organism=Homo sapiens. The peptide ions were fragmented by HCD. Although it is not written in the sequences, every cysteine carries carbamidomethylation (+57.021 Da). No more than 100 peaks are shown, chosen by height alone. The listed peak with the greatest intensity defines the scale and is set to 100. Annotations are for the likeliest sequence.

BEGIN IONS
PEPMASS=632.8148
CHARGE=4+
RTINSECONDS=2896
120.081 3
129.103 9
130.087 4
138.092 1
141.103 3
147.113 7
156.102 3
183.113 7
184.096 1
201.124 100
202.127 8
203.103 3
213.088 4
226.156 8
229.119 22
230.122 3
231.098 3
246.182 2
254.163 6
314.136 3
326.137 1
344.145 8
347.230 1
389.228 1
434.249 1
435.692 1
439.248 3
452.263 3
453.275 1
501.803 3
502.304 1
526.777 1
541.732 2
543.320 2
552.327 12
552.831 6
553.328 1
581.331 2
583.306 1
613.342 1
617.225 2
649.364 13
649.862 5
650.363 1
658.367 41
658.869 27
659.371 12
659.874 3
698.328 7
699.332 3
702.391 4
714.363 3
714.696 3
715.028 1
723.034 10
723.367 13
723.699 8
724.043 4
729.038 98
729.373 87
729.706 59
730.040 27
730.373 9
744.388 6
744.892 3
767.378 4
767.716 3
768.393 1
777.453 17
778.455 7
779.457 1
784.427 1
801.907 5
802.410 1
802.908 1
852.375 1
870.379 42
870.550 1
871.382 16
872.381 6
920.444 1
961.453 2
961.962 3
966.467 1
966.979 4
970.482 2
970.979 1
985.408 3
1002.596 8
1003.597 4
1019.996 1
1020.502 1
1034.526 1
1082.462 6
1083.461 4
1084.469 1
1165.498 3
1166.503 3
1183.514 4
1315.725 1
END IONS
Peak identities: 120.081 = imm(F), 129.103 = y1-H2O, 130.087 = y1-NH3, 147.113 = y1, 201.124 = a2, 202.127 = a2 isotope, 213.088 = internal-DP, 226.156 = internal-PK, 229.119 = b2, 230.122 = b2 isotope, 246.182 = y2, 254.163 = internal-PR, 314.136 = internal-PDT, 326.137 = b3-H2O, 344.145 = b3, 347.230 = y3, 389.228 = y7 2+, 439.248 = y12 3+, 452.263 = internal-PRPT, 453.275 = y8 2+, 501.803 = y9 2+, 502.304 = y9 2+ isotope, 543.320 = y10-H2O 2+, 552.327 = y10 2+, 552.831 = y10 2+ isotope, 553.328 = y10 2+ 2nd isotope, 581.331 = y5, 583.306 = internal-PRPTM, 617.225 = internal-PTMDGD, 649.364 = y12-H2O 2+, 649.862 = y12-H2O 2+ isotope, 650.363 = y12-H2O 2+ 2nd isotope, 658.367 = y12 2+, 658.869 = y12 2+ isotope, 659.371 = y12 2+ 2nd isotope, 659.874 = y12 2+ 3rd isotope, 698.328 = internal-PRPTMD, 699.332 = internal-PRPTMD isotope, 729.038 = y20 3+, 729.373 = y20 3+ isotope, 729.706 = y20 3+ 2nd isotope, 730.040 = y20 3+ 3rd isotope, 744.388 = y14 2+, 744.892 = y14 2+ isotope, 767.378 = y21 3+, 767.716 = y21 3+ isotope, 777.453 = y7, 778.455 = y7 isotope, 779.457 = y7 2nd isotope, 801.907 = y15 2+, 802.410 = y15 2+ isotope, 802.908 = y15 2+ 2nd isotope, 966.467 = y18 2+, 1002.596 = y9, 1003.597 = y9 isotope, 1315.725 = y12
Call: DLDPRPTMDGDPDTPKPVSFTVK, probability 99%
Elemental formula: C110H174N28O38S
Error: +1.4 ppm
Matched intensity: 78%
Source protein: Cathelicidin antimicrobial peptide (CAMP, P49913)
Residues: 60-82
Organism: Homo sapiens
Order taken from the database: D1-L2, P4-R5, P6-M8, G10-D11, P12-D13, P17-V18, S19-F20